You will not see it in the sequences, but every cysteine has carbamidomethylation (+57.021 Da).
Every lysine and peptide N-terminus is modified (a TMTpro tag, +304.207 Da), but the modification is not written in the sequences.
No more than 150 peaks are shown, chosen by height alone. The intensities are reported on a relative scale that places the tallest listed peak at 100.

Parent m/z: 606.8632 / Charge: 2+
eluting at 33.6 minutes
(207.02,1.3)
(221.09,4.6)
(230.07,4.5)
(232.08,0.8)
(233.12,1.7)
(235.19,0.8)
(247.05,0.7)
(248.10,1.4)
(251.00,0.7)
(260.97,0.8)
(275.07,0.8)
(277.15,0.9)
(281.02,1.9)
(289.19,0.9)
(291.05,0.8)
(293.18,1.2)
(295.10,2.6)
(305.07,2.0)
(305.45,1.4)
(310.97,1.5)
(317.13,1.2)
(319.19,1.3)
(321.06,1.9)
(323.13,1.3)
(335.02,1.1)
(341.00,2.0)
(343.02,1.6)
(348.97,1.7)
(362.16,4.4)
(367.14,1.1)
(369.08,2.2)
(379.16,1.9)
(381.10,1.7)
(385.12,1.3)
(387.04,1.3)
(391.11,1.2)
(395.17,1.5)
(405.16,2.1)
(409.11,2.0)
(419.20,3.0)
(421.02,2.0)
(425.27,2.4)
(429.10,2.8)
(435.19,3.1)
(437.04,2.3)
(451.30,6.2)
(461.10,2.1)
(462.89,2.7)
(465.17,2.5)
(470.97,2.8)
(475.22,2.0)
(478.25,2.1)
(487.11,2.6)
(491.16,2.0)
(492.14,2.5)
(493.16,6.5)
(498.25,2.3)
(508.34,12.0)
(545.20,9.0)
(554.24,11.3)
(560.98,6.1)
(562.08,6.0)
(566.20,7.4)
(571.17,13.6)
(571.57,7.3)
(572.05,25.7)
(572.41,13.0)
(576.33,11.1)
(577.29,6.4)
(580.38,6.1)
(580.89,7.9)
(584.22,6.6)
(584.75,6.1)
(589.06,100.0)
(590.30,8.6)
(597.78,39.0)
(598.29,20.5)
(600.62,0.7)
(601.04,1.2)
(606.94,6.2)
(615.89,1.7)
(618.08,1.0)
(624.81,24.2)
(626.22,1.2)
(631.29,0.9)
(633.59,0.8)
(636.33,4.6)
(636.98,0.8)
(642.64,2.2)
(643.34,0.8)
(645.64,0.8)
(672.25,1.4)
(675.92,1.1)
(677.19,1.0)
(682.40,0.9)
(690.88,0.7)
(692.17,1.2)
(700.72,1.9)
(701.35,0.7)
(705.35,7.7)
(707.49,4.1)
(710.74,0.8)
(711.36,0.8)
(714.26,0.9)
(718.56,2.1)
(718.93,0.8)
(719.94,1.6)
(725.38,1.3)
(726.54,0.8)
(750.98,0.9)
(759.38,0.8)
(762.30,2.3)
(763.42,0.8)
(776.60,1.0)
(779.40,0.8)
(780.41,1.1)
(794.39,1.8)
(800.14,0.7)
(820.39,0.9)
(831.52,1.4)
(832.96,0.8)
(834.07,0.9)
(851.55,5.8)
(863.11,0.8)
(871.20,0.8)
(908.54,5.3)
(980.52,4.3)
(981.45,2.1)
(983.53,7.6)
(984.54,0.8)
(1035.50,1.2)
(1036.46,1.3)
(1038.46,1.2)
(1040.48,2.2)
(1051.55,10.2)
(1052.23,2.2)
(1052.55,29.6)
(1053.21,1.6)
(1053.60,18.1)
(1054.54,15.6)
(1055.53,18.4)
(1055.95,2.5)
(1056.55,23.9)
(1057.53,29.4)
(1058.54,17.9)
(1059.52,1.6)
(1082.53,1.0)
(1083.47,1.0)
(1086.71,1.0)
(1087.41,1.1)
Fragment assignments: 451.30 [y1 +K], 508.34 [y2 +G], 636.33 [y3 +Q], 707.49 [y4 +A], 851.55 [y6 +GS], 362.16 [b1 +G], 419.20 [b2 +G], 705.35 [b5 +SAQ], 762.30 [b6 +G], 478.25 [a3], 597.78 [parent-18^2], 763.42 [b6+i]
Shortlist:
1) GGSAQGK - probable
Matched intensity: 12%; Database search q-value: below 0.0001; Protein match: Trigger factor (tig, A0A291Q7S0)

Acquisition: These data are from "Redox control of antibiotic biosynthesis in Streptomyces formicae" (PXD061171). Origin (species): Streptomyces formicae. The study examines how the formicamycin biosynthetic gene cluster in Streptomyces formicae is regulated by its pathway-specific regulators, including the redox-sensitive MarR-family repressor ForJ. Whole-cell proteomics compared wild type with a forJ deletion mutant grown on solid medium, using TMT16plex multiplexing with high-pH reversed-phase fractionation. Sample conditions: material: whole-cell biomass; medium: SFM agar; time: 5 days growth. The sample was digested using trypsin. Run on Orbitrap Eclipse, fragmented with CID. Fragment tolerance: 0.5 m/z.